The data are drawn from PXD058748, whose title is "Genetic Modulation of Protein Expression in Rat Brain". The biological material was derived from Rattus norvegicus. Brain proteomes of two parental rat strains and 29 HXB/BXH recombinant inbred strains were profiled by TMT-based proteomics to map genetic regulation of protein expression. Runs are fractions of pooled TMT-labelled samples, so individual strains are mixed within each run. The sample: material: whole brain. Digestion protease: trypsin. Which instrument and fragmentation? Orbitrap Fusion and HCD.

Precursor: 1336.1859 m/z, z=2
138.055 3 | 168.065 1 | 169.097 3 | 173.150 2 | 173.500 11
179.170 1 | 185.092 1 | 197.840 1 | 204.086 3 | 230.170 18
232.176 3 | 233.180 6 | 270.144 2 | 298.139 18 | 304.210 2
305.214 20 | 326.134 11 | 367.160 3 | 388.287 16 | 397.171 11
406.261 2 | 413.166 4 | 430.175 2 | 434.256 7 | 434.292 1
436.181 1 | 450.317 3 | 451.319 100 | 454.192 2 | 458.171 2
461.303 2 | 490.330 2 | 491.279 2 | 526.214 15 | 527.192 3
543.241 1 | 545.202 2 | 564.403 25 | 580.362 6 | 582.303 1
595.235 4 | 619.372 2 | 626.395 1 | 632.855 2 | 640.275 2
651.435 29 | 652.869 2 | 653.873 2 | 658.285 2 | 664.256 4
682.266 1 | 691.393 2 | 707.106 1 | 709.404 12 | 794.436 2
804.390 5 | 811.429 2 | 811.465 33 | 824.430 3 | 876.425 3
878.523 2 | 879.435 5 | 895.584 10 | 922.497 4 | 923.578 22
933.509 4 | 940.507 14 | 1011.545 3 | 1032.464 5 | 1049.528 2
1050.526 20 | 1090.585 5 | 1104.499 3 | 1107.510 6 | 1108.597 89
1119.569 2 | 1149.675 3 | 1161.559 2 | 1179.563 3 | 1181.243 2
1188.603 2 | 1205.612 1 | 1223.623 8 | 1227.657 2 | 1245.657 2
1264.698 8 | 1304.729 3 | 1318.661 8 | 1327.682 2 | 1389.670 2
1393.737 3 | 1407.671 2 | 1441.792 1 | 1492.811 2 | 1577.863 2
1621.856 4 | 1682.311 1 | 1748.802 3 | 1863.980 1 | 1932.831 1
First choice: (+304.21)-EGK(+304.21)PEDEVEPEDEEK(+304.21), 0.99
PTMs: a TMTpro tag on the N-terminus, a TMTpro tag on K3 and a TMTpro tag on K15
Chemical formula: C96[13C]21H186N20[15N]6O43
Mass error: -4.5 ppm
Intensity explained: 35%
Bonds covered: 12 of 14
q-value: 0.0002
Order not fixed by the main ion series: P4-E5, P10-E11
Peak labels:
- tag ion, 305.21
- a1, 406.26
- b1, 434.26
- y1-NH3, 434.29
- y1, 451.32
- b2, 491.28
- y2, 580.36
- y3-H2O, 691.39
- y3, 709.40
- b9^2, 811.43
- y4, 824.43
- a3, 895.58
- b3, 923.58
- y6, 1050.53
- y14^2, 1119.57
- b5, 1149.68
- y7-H2O, 1161.56
- y7, 1179.56
- b6, 1264.70
- precursor-NH3^2, 1327.68
- y9-H2O, 1389.67
- b7, 1393.74
- y9, 1407.67
- b8, 1492.81
- b9, 1621.86
- y12, 1748.80